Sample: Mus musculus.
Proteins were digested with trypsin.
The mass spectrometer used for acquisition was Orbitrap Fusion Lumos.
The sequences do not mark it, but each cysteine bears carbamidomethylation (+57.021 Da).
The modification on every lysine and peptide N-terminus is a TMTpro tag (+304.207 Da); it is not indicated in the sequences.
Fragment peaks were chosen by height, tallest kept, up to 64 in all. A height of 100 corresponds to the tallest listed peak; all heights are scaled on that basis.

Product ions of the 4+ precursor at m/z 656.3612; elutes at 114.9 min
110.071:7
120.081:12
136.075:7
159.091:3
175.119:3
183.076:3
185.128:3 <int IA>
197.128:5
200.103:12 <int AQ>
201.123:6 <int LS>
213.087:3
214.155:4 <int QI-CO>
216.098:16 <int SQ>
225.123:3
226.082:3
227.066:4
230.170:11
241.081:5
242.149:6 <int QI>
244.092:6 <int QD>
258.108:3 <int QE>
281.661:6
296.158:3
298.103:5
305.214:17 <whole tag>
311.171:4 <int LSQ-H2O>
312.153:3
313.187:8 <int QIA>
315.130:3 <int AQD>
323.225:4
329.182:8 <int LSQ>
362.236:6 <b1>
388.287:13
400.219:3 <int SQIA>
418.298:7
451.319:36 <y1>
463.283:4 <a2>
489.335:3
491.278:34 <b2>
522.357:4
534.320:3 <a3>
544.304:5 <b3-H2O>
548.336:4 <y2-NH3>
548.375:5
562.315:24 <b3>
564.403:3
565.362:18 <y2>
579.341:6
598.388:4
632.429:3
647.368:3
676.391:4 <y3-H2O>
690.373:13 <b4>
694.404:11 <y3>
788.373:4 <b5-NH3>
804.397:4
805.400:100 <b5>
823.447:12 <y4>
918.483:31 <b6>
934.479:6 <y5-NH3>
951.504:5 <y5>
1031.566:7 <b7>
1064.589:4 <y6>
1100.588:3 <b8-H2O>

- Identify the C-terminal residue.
  Lysine (K)

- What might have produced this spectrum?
  GEAQDLLSQIAQLQEENK (prob. 99%)

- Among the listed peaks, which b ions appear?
  b1, b2, b3, b4, b5, b6 and b7.

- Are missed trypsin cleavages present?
  It has none.

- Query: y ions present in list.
  y1, y2, y3, y4, y5 and y6.